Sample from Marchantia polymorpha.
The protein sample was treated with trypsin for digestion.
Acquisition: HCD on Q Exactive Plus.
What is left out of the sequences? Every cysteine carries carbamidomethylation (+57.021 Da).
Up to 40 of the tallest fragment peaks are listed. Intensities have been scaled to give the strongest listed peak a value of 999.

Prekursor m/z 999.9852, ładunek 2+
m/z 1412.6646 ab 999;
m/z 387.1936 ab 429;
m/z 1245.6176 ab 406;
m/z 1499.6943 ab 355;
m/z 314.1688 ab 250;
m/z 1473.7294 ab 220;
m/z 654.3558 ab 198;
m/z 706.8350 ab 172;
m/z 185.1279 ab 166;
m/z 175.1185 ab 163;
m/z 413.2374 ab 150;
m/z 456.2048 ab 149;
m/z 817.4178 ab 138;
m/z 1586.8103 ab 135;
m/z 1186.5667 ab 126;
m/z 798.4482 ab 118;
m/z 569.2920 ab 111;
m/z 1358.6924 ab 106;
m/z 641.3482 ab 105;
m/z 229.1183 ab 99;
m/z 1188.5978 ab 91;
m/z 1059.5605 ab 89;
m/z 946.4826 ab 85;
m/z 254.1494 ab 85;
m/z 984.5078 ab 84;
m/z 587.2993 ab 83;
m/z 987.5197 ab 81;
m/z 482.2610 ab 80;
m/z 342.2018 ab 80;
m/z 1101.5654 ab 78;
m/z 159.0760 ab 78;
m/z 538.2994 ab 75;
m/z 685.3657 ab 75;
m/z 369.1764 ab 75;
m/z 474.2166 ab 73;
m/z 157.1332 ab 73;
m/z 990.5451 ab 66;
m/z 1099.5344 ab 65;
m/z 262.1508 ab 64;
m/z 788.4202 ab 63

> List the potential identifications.
  GTLDLSPESDADLFYLSR, 0.99

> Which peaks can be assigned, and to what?
159.0760 b_2; 175.1185 y_1; 229.1183 internal LD; 254.1494 b_3-H2O; 262.1508 y_2; 342.2018 internal LDL; 369.1764 b_4-H2O; 482.2610 b_5-H2O; 538.2994 y_4; 569.2920 b_6-H2O; 587.2993 b_6; 685.3657 y_5; 706.8350 y_12 2+; 798.4482 y_6; 984.5078 y_8; 1099.5344 y_9; 1186.5667 y_10; 1412.6646 y_12; 1499.6943 y_13

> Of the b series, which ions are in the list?
b2 and b6.

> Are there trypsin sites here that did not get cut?
The peptide contains none.